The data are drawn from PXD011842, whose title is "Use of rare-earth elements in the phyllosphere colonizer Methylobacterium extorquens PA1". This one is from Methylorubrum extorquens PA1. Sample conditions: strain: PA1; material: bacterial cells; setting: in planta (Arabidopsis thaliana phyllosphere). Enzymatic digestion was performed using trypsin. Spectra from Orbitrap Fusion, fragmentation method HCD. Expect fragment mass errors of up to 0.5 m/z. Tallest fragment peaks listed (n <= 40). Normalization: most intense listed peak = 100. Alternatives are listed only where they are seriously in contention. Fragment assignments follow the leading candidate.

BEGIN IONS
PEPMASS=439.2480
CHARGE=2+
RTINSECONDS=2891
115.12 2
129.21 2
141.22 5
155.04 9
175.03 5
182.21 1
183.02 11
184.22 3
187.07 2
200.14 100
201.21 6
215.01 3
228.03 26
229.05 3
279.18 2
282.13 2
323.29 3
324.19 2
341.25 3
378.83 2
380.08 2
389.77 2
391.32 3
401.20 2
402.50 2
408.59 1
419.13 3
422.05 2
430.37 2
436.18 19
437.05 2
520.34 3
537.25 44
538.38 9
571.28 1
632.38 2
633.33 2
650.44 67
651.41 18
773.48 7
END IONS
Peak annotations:
175.03 y1
436.18 y4
537.25 y5
650.44 y6
228.03 b2
341.25 b3
215.01 y2-NH3
419.13 y4-NH3
520.34 y5-NH3
632.38 y6-H2O
323.29 b3-H2O
200.14 a2
437.05 y4 iso1
538.38 y5 iso1
651.41 y6 iso1
Match: NIITGFGR (confidence 0.99)
PTMs: none | Chemical formula: C39H64N12O11 | Backbone bonds with an ion: 4 of 7 | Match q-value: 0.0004 | Measured neutral mass: 876.481 Da | Residues whose order the peaks leave open: N1-I2, G5-G7